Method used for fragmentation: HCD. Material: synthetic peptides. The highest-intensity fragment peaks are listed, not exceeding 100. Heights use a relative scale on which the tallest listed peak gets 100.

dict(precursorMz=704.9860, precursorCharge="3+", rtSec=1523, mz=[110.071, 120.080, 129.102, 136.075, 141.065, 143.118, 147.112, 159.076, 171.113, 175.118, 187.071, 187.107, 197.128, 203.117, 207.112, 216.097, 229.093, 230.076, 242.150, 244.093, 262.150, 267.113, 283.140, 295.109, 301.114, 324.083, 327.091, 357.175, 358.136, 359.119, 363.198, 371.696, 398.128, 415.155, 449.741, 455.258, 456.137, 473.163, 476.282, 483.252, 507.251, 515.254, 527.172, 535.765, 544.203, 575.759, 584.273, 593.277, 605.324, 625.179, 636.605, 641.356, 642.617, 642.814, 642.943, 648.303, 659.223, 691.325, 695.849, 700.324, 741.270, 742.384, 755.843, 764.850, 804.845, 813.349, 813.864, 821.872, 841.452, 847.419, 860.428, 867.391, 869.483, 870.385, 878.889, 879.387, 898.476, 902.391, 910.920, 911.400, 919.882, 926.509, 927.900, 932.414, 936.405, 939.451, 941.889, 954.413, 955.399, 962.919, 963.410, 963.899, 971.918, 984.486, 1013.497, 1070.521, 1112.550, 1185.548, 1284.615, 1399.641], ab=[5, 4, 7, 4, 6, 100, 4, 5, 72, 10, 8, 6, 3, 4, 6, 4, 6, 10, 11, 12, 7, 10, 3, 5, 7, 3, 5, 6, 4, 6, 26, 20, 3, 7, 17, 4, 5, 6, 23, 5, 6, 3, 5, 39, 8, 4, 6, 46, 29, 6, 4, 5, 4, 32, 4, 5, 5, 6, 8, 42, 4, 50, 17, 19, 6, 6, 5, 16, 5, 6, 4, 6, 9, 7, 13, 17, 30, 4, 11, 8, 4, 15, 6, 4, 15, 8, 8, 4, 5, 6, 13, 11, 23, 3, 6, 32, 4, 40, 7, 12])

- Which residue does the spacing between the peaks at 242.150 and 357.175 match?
  It works out to 115.025, which fits aspartate (D) (residue mass 115.027).

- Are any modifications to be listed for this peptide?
  Nope.

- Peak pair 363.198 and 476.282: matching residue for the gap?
  Measured gap 113.084 versus residue mass 113.084: a match to leucine or isoleucine (L/I).

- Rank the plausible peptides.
  AVADNNEDVDGDGVHEITSR
Posterior probability: 99%
Next best: none found

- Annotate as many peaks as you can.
  175.118 [y1], 262.150 [y2], 363.198 [y3], 476.282 [y4], 605.324 [y5], 742.384 [y6], 371.696 [y6++], 841.452 [y7], 898.476 [y8], 449.741 [y8++], 1013.497 [y9], 507.251 [y9++], 1070.521 [y10], 535.765 [y10++], 1185.548 [y11], 593.277 [y11++], 1284.615 [y12], 642.814 [y12++], 1399.641 [y13], 700.324 [y13++], 764.850 [y14++], 821.872 [y15++], 878.889 [y16++], 936.405 [y17++], 971.918 [y18++], 171.113 [b2], 242.150 [b3], 357.175 [b4], 584.273 [y11-H2O++], 691.325 [y13-H2O++], 755.843 [y14-H2O++], 813.349 [y15-NH3++], 870.385 [y16-NH3++], 962.919 [y18-H2O++], 963.410 [y18-NH3++], 143.118 [a2], 159.076 [int(AD-CO)], 187.071 [int(AD)], 216.097 [int(NE-CO)], 229.093 [int(NN)], 230.076 [int(DN)], 244.093 [int(NE)], 301.114 [int(ADN)], 358.136 [int(NNE)], 359.119 [int(NED)], 415.155 [int(ADNN)], 473.163 [int(DNNE)], 110.071 [immonium H], 879.387 [y16++ isotope]

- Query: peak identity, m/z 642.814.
  The ion y12++ gives the peak at m/z 642.814; it corresponds to the last 12 residues (VDGDGVHEITSR), charge 2+.